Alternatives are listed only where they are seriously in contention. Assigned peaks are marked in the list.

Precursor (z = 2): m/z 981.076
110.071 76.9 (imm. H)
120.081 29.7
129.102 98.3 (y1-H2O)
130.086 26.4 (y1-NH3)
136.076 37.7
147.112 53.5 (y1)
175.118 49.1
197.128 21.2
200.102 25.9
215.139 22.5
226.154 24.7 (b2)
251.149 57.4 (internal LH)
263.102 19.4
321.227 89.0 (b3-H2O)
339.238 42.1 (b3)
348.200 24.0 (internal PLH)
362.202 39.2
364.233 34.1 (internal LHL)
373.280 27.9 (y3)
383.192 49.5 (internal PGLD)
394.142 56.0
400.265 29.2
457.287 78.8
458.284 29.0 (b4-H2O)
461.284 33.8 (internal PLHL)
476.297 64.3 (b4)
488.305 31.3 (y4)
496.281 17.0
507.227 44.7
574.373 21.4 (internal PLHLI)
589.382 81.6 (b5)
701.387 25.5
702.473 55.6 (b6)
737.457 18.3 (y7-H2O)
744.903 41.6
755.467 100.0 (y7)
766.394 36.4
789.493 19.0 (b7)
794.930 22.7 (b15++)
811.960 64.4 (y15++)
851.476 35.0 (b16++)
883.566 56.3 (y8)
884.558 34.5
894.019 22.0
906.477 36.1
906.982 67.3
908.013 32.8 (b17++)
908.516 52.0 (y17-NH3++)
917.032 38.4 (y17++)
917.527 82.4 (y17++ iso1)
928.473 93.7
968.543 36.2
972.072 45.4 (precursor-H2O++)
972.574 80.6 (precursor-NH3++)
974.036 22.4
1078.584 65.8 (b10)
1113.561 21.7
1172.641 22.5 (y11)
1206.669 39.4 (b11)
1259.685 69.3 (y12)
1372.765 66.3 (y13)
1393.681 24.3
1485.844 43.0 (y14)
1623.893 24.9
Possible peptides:
- KPLHLISSSDKPGLDLLK 99%
Modified residues: none; Chemical formula: C89H153N23O26; Calculated mass: 1960.1357 Da; Explained intensity: 66%; Cleavages seen: 13 of 17; Protein match: Intermembrane lipid transfer protein VPS13C (VPS13C, Q709C8); Organism: Homo sapiens; Precursor neutral mass: 1960.137 Da; Residues the ladder does not order: S8-D10, P12-L14

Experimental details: Taxon: Homo sapiens. Sample conditions: run type: fraction series; strain: HCCLM3; material: cells; health: hepatocellular carcinoma; method: Q Exactive, data-dependent LC-MS/MS. Ion dissociation was performed by HCD.